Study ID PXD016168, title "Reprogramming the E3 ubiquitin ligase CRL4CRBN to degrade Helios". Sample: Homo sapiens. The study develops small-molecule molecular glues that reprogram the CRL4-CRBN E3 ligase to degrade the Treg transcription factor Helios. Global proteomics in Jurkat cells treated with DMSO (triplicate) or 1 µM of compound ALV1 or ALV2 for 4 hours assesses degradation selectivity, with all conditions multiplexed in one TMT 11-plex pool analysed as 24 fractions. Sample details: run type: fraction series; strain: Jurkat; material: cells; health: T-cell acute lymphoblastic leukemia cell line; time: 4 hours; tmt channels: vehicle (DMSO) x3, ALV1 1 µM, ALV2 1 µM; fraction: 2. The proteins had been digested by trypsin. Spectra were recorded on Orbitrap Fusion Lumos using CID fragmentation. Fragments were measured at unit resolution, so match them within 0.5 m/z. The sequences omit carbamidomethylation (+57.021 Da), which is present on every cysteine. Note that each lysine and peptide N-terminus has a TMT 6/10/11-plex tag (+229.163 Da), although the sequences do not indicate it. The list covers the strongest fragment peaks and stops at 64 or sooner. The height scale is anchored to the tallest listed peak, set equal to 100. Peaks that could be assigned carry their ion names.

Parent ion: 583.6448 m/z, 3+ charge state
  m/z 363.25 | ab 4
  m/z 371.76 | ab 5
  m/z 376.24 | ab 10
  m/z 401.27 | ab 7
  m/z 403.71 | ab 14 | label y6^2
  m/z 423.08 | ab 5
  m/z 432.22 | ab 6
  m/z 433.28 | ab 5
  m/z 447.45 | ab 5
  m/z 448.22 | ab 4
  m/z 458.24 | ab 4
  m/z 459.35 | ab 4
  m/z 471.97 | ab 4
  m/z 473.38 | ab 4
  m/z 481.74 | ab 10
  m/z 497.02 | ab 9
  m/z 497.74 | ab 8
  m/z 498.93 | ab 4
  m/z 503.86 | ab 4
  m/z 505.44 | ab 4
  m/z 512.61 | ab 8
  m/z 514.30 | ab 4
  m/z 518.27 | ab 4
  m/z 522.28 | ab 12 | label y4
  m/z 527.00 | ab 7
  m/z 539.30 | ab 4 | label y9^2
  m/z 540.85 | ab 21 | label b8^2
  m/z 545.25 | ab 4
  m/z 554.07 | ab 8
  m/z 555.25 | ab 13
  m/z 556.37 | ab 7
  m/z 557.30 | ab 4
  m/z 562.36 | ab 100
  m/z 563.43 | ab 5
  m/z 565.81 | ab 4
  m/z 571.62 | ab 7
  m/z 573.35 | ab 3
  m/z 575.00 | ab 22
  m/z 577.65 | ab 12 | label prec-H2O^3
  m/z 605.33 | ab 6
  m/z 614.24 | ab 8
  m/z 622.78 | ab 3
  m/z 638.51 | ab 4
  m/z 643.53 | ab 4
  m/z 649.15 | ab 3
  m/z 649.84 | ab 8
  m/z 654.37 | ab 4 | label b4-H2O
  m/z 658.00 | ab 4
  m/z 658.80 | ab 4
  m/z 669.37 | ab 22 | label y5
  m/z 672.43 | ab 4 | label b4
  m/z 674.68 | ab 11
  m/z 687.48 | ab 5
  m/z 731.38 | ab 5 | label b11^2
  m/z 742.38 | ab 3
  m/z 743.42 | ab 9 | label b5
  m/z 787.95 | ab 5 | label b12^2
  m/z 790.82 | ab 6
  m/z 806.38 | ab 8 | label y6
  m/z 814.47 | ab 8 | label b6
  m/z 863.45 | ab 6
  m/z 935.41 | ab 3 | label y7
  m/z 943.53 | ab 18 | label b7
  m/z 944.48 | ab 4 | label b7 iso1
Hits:
1. EILSAAEHFSM[Oxidation]IR	70%
2. EIISAAEHFSM[Oxidation]IR	30%
The sequence fits with Ile and with Leu.
Measured neutral mass: 1747.913 Da